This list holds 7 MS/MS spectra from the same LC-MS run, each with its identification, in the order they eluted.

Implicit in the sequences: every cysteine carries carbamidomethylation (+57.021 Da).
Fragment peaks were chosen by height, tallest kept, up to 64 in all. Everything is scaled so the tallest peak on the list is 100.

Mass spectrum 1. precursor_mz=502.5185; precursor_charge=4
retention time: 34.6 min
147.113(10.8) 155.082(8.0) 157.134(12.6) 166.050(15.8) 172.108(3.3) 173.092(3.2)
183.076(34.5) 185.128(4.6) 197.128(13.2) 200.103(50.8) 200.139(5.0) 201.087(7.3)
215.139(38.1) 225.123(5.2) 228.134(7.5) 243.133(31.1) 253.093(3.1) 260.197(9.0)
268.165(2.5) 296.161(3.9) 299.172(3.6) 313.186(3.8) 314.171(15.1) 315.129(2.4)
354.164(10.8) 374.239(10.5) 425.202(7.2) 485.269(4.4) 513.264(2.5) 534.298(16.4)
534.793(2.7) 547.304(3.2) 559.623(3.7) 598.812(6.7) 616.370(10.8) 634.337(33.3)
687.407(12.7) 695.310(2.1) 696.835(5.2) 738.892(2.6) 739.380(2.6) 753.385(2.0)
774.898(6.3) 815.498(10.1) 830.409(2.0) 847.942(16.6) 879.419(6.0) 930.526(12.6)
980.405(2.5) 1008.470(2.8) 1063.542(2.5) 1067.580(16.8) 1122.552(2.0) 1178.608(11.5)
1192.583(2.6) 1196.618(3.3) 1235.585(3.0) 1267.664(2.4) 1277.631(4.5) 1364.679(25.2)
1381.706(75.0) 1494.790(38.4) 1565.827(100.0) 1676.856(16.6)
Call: AQLEALNAEHDKAIENLK 99%
Elemental formula: C86H143N25O30
Theoretical neutral mass: 2006.0433 Da
Peaks accounted for:
y14	1565.83
y12	1381.71
b2	200.10
y13	1494.79
internal LE-CO	215.14
b2-NH3	183.08
y11++	634.34
internal LE	243.13
y12-NH3	1364.68
y9	1067.58
y15-H2O	1676.86
y15++	847.94
y9++	534.30
internal LEA	314.17
y6	687.41
y8	930.53
internal AL-CO	157.13
y10-H2O	1178.61
y1	147.11
y5	616.37
y3	374.24
y7	815.50
y2	260.20
internal LN	228.13
internal EA	201.09
b4-NH3	425.20
y10++	598.81
y14-NH3++	774.90
internal LE-H2O	225.12
internal KA	200.14
internal AL	185.13
y4-H2O	485.27
b3-NH3	296.16
b3	313.19
internal ALN	299.17
y10	1196.62
a2	172.11
internal EA-CO	173.09
internal HD	253.09
y13-H2O++	738.89
y13-NH3++	739.38
b5	513.26
y11	1267.66
internal NAE	315.13

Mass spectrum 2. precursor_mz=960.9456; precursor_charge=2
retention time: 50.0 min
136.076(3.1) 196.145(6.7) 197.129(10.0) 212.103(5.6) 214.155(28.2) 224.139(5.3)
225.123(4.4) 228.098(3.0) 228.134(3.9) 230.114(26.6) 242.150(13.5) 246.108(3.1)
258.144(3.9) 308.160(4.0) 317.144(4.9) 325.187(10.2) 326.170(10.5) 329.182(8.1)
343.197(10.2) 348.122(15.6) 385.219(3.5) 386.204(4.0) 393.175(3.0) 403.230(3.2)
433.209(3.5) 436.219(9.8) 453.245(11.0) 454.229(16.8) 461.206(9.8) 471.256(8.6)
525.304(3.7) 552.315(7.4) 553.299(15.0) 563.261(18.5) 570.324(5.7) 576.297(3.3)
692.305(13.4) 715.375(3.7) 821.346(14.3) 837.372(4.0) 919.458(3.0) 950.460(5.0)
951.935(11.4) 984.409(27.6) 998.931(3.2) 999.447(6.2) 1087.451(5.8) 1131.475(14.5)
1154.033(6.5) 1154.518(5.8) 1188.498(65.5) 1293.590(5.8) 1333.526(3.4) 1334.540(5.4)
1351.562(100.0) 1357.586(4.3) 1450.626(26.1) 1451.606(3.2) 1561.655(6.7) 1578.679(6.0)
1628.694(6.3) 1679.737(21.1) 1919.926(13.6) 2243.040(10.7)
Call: QITQVYGFYEECQQK 99%
Elemental formula: C85H125N21O28S
Theoretical neutral mass: 1919.8724 Da
Peaks accounted for:
y10	1351.56
y9	1188.50
a2	214.16
y7	984.41
internal TQ	230.11
y11	1450.63
y13	1679.74
y4	563.26
b4-NH3	454.23
b5-NH3	553.30
y8	1131.48
y6	821.35
b2	242.15
y5	692.31
parent-H2O++	951.94
b4-H2O	453.25
b3-NH3	326.17
b3	343.20
b3-H2O	325.19
b4	471.26
internal TQV	329.18
b5-H2O	552.32
y12-NH3	1561.66
b13-H2O	1628.69
y12	1578.68
b5	570.32
internal TQ-H2O	212.10
y10-NH3	1334.54
b2-H2O	224.14
b2-NH3	225.12
y3-NH3	386.20
internal QV	228.13
y2-NH3	258.14
b6-H2O	715.38
y3-H2O	385.22
y3	403.23
imm(Y)	136.08

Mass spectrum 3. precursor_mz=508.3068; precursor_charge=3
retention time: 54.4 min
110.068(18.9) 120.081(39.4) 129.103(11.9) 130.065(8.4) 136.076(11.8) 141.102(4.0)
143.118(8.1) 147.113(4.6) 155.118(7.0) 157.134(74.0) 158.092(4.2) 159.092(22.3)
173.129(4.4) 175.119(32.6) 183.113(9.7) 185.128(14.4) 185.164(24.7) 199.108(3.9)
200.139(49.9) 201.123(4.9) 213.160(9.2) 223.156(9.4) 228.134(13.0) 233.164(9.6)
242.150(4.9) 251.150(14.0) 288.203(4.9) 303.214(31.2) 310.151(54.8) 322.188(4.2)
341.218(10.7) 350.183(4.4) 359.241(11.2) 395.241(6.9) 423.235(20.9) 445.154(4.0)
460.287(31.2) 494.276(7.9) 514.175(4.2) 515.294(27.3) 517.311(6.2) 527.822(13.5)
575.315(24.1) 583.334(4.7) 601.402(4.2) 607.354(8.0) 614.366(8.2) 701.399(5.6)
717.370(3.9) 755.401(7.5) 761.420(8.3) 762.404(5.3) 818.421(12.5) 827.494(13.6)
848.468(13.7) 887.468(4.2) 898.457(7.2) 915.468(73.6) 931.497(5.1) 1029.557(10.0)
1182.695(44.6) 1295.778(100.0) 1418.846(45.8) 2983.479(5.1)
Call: NLLQARPEIISLR 99%
Elemental formula: C67H119N21O19
Theoretical neutral mass: 1521.8991 Da
Peaks accounted for:
y11	1295.78
a2	200.14
y10	1182.70
y1	175.12
y7	827.49
y9++	527.82
b2	228.13
b3	341.22
y2	288.20
y10-NH3++	583.33
y1-NH3	158.09
y5	601.40

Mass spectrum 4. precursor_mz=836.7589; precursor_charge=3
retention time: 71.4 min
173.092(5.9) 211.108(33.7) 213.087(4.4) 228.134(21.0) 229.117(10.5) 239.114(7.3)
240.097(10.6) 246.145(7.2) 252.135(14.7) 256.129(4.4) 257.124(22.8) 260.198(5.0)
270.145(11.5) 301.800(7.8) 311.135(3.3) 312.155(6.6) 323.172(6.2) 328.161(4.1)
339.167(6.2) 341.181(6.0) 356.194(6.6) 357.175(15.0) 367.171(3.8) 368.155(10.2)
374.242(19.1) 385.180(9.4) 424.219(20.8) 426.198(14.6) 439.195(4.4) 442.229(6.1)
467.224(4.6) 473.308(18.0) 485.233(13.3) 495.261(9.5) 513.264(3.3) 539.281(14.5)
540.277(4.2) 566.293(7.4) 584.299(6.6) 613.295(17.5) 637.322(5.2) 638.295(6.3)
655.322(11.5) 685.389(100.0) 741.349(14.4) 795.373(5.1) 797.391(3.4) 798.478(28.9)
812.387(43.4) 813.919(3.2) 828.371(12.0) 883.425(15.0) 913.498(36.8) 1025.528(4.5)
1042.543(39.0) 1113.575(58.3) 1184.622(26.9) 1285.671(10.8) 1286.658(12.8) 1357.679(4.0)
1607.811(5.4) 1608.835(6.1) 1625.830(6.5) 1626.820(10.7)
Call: (ac)-SVQQQQAAPATATAAEDLPDVNIK 99%
Elemental formula: C106H174N30O40
Theoretical neutral mass: 2507.2504 Da
Peaks accounted for:
y6	685.39
y10	1113.58
b7	812.39
y9	1042.54
y8	913.50
b2-H2O	211.11
y7	798.48
y11	1184.62
internal QQ	257.12
internal VQ	228.13
y3	374.24
y4	473.31
b5	613.30
b3	357.18
b8	883.43
internal PAT-H2O	252.14
internal PDVN	426.20
internal PDVNI	539.28
b6	741.35
b4	485.23
internal PAT	270.15
y12	1285.67
y16 13C	1626.82
b2	229.12
internal QQQ	385.18
internal PDV	312.16
y11-NH3++	584.30
internal VQQ	356.19
y16	1625.83
b3-H2O	339.17
internal DVNI	442.23
y16-NH3	1608.84
internal APAT	341.18
internal AT	173.09
y16-H2O	1607.81
b7-NH3	795.37
y2	260.20
b4-H2O	467.22
y9-NH3	1025.53
internal PD	213.09
internal QQA	328.16
y9-NH3++	513.26

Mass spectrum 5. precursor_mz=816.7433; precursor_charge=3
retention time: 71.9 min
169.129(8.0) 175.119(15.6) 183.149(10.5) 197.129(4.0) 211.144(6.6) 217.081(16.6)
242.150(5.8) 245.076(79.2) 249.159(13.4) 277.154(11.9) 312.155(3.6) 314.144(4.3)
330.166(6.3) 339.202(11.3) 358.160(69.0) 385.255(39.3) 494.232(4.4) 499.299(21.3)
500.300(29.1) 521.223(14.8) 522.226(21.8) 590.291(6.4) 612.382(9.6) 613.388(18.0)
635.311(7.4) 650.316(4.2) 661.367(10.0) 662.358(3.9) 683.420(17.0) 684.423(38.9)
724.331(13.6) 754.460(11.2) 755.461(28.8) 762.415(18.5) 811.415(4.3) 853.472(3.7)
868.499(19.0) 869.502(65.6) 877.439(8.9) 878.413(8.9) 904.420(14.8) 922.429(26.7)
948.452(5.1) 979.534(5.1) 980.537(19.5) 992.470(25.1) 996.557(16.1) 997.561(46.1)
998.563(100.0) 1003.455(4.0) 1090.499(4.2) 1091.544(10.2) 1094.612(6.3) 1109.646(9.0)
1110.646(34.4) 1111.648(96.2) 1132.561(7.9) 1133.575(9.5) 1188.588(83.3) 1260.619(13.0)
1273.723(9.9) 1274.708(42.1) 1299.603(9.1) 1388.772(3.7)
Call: KFFGEDPTPIQPVDDTPEFLR 99%
Elemental formula: C113H166N26O35
Theoretical neutral mass: 2447.2009 Da
Peaks accounted for:
y10	1188.59
b8	922.43
y8	992.47
y6	762.42
y1	175.12
b8-H2O	904.42
b6	724.33
b11	1260.62
internal PIQ	339.20
y9	1091.54
y5	661.37
y7	877.44
b10	1132.56
y11-NH3++	650.32
internal PVD	312.16
Further peaks fit a co-eluting peptide: DELYLQNAALNPLR, 2+, precursor 815.43. Ions: b2 245.08, b3 358.16, y3 385.26, y4 499.30, b4 521.22, y5 612.38, y6 683.42, y7 754.46, y8 868.50, y9 996.56, y10 1109.65

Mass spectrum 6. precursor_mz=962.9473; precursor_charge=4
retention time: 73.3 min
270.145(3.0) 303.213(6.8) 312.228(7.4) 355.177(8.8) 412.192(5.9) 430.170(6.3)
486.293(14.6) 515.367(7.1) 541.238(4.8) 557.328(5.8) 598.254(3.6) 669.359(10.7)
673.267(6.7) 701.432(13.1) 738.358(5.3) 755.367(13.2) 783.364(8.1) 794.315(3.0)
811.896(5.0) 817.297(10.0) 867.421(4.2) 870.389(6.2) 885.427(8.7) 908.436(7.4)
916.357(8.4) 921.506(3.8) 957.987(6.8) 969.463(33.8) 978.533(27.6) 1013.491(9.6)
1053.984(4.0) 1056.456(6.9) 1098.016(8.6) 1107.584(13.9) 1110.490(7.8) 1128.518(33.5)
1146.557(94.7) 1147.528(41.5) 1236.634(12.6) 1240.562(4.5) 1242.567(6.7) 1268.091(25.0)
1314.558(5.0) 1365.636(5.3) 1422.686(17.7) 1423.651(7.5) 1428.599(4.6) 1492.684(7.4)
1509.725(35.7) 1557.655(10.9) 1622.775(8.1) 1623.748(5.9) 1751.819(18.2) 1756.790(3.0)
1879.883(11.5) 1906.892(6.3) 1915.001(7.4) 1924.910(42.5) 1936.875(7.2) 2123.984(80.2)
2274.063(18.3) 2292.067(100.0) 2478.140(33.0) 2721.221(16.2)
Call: VLVGGGGESEQDWGGEPAWGEELSGEEEGGYGELVKR 99%
Elemental formula: C166H246N44O62
Theoretical neutral mass: 3847.7449 Da
Peaks accounted for:
y21	2292.07
y21++	1146.56
y19	2123.98
y14	1509.73
y18++	969.46
b12	1128.52
y23	2478.14
y9	978.53
y24++	1268.09
y21-H2O	2274.06
y16	1751.82
y13	1422.69
y25	2721.22
y10	1107.58
y14++	755.37
y6	701.43
y11	1236.63
b16	1557.66
b8	669.36
b11	1013.49
internal PAW	355.18
b10	885.43
y20++	1098.02
y15	1622.78
b12-H2O	1110.49
y14-NH3	1492.68
b3	312.23
y4	515.37
y2	303.21
internal QDW	430.17
y15++	811.90
internal PAWGE	541.24
b10-H2O	867.42
y19-NH3++	1053.98
y8	921.51

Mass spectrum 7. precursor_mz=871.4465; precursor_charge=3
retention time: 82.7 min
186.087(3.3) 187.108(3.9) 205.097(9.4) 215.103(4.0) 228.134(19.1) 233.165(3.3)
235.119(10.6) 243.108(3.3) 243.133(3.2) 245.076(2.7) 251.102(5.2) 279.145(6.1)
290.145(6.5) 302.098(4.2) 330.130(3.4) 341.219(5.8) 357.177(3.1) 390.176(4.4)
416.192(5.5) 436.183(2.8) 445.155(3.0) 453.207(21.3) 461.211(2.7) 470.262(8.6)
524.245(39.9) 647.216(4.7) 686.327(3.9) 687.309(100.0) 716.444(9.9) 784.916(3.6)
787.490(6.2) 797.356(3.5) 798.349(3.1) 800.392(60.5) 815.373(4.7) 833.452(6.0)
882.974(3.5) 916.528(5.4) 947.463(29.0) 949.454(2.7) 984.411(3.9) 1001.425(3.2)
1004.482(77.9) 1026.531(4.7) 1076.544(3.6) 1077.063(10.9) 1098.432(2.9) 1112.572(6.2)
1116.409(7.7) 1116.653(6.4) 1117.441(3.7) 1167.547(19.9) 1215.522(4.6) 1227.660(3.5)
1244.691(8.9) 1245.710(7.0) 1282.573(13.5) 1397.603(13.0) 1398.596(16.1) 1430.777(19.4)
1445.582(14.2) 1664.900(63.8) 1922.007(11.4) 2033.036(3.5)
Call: FGGQATESAVPHWQSLEAPLFALR 90%
Elemental formula: C120H178N32O34
Theoretical neutral mass: 2611.3183 Da
Peaks accounted for:
y14	1664.90
y12	1430.78
y17	1922.01
y6	716.44
b2	205.10
y11	1244.69
y10	1116.65
y7	787.49
y8	916.53
b4	390.18
y19++	1076.54
y11-NH3	1227.66
y18-H2O	2033.04
internal GGQ	243.11
b5	461.21
Further peaks fit a co-eluting peptide: LNLETDEGEDVDDYGFLYAYDR, 3+, precursor 871.38. Ions: b2 228.13, y2 290.15, b3 341.22, y3 453.21, b4 470.26, y4 524.25, y5 687.31, y6 800.39, b7 815.37, y7 947.46, y8 1004.48, y9 1167.55, y10 1282.57, y11 1397.60, b13 1445.58

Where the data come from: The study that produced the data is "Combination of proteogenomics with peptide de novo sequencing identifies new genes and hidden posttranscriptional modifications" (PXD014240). The sample was obtained from Sordaria macrospora. Proteogenomics study refining the genome annotation of the model fungus Sordaria macrospora by combining database searches, six-frame translation and de novo peptide sequencing. Wild-type mycelium was grown in different media (BMM, CM, SWG) and for different times (2 to 7 days) to cover developmental and physiological states, including detection of A-to-I RNA editing events. Sample details: strain: R19027 (wild type); genotype: wild type; genome: PRJNA391581; material: mycelium; time: 7 days; medium: BMM liquid medium; method: trypsin digestion, pH 8. Proteins were digested with trypsin.